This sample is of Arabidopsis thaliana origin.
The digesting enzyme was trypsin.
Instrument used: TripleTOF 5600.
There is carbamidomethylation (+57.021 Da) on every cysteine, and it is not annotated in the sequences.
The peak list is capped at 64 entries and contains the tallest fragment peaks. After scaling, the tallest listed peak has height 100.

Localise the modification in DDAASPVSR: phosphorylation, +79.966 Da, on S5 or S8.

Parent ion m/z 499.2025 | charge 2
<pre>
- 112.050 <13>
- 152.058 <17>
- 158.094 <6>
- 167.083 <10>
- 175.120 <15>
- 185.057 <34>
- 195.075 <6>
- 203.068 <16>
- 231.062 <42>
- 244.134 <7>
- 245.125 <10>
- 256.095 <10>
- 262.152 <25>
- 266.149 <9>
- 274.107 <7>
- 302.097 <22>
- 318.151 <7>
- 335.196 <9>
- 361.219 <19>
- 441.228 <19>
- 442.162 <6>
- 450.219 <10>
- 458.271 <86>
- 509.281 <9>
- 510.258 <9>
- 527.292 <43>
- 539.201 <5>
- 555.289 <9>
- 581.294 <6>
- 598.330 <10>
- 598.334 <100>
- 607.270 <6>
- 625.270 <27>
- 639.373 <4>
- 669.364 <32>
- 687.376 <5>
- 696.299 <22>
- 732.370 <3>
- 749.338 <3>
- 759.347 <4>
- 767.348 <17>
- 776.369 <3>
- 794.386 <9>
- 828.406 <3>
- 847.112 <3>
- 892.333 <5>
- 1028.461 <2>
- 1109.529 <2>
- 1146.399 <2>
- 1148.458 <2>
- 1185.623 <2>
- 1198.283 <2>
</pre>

Evidence: y(2) at 262.152, y(3) at 361.219 and y(4) at 458.271. Fits S5. Does not fit S8. The modification is placed on S5, which gives DDAAS(+79.97)PVSR.

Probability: 99%
Matched peaks:
175.12  y(1)
262.15  y(2)
361.22  y(3)
458.27  y(4)
625.27  y(5)
696.30  y(6)
767.35  y(7)
231.06  b(2)
302.10  b(3)
158.09  y(1)-NH3
245.13  y(2)-NH3
527.29  y(5)-H3PO4
607.27  y(5)-H2O
598.33  y(6)-H3PO4
669.36  y(7)-H3PO4
749.34  y(7)-H2O
442.16  b(5)-H3PO4
539.20  b(6)-H3PO4
203.07  a(2)
274.11  a(3)
450.22  precursor-H3PO4 2+